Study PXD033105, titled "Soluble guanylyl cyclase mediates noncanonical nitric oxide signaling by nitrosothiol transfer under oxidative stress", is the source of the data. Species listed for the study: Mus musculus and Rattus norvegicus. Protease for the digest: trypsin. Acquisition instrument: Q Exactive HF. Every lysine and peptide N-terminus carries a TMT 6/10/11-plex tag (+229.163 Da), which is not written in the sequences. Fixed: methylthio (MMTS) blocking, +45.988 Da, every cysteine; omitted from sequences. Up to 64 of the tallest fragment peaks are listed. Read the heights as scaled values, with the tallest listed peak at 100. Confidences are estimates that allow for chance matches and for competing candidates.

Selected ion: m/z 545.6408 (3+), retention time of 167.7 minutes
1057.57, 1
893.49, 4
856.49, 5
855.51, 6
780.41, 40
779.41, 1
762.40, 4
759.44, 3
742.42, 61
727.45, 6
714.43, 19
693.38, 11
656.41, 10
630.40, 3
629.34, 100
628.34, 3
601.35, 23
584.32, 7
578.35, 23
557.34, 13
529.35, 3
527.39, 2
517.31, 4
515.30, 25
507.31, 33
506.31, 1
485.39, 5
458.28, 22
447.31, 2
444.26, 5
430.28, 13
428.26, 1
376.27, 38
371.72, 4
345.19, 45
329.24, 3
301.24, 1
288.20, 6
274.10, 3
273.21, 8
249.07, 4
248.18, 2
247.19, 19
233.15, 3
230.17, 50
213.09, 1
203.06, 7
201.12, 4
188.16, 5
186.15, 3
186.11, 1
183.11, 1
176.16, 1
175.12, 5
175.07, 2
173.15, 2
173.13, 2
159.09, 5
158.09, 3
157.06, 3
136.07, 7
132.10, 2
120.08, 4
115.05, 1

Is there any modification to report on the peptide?
No.

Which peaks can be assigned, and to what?
173.13 → IS-CO internal
175.07 → SD-CO internal
183.11 → IS-H2O internal
201.12 → IS internal
203.06 → SD internal
230.17 → cleaved tag
274.10 → SDA internal
345.19 → b1
376.27 → y1
430.28 → a2
458.28 → b2
507.31 → y2
515.30 → b3
578.35 → y3
601.35 → a4
629.34 → b4
693.38 → y4
714.43 → a5
742.42 → b5
762.40 → y5-H2O
780.41 → y5
855.51 → b6
893.49 → y6
1057.57 → b8

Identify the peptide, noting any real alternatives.
1. DIGNIISDAMK (confidence 99%)

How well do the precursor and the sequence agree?
Taking 545.6444 as the calculated m/z, the error equals -6.7 ppm.

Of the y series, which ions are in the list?
y1, y2, y3, y4, y5 and y6.

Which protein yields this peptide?
60 kDa heat shock protein, mitochondrial (Hspd1, P63038, Mus musculus), residues 181 to 191 (other genes whose proteins hold it: 2).